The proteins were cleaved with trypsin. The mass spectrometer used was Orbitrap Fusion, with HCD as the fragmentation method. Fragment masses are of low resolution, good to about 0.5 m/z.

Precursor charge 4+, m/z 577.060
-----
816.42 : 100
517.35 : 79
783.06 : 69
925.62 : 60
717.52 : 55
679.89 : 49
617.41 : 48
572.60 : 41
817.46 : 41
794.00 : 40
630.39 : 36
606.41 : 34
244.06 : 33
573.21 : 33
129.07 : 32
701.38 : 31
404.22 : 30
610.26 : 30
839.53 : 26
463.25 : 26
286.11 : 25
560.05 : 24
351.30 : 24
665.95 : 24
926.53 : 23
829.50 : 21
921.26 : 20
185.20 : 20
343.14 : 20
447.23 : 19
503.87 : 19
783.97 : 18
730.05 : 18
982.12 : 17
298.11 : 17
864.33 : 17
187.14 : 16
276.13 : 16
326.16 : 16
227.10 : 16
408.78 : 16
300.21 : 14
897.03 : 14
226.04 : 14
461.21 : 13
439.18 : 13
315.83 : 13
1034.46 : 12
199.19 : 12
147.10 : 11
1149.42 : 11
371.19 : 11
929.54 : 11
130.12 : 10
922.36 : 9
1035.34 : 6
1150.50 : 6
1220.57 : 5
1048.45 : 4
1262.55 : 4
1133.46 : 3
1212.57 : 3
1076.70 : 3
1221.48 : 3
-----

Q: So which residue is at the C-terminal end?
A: Lysine, K.

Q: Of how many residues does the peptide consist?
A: It has 20 residues.

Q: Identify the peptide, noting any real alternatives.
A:
  QDVLGDLMSRNFIDAIIKEK (prob. 99%)

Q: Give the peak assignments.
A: y1-H2O at 129.07 | y1 at 147.10 | b2-H2O at 226.04 | b2-NH3 at 227.10 | b2 at 244.06 | y2 at 276.13 | y5 2+ at 315.83 | b3-NH3 at 326.16 | b3 at 343.14 | y6 2+ at 351.30 | b7 2+ at 371.19 | y3 at 404.22 | y7 2+ at 408.78 | b4-NH3 at 439.18 | y4 at 517.35 | y14 3+ at 560.05 | parent-H2O 4+ at 572.60 | b11-H2O 2+ at 606.41 | b6-H2O at 610.26 | y16 3+ at 617.41 | y5 at 630.39 | b12-H2O 2+ at 679.89 | y6 at 701.38 | y12 2+ at 717.52 | y13 2+ at 783.06 | b14-H2O 2+ at 794.00 | y7 at 816.42 | y7 iso1 at 817.46 | b15-H2O 2+ at 829.50 | y14 2+ at 839.53 | y15 2+ at 897.03 | y16 2+ at 925.62 | y8 at 929.54 | y17 2+ at 982.12 | y9 at 1076.70 | b11-NH3 at 1212.57